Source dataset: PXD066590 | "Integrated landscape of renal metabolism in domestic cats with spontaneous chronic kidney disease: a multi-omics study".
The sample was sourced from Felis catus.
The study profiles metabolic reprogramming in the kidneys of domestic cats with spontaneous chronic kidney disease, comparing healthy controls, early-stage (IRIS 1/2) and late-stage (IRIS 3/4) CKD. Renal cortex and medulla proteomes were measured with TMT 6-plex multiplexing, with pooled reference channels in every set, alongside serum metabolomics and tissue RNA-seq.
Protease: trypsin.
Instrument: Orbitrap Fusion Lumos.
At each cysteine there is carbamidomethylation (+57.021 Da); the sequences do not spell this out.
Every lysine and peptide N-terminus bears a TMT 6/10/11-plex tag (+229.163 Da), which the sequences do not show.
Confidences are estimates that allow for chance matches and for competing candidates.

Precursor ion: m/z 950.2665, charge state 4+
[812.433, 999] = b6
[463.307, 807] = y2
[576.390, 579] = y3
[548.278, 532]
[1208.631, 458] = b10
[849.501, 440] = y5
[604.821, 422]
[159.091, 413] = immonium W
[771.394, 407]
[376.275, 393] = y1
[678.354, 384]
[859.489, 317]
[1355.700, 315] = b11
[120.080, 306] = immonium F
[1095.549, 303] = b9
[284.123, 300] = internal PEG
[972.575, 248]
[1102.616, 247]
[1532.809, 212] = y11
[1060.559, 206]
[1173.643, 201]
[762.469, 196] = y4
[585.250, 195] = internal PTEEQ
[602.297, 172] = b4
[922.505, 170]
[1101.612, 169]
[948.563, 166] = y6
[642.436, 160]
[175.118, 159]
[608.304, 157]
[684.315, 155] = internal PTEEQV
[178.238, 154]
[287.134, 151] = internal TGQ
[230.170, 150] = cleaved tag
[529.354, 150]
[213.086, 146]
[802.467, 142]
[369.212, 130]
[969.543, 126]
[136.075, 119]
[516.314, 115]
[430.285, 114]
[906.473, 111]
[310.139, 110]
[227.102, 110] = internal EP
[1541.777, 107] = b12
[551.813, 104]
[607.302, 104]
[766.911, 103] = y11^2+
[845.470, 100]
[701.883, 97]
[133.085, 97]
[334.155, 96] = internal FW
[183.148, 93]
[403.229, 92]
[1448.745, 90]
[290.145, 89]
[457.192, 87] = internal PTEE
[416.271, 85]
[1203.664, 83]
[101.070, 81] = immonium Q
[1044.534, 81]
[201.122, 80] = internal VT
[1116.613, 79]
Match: GGEEPLPEGLFWLLVTGQIPTEEQVSWLSK, probable
PTMs: only the fixed ones
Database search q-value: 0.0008
Precursor neutral mass: 3797.037 Da
Residues the ladder does not order: G1-E4, P5-L6, P7-G9, L13-I19, P20-Q24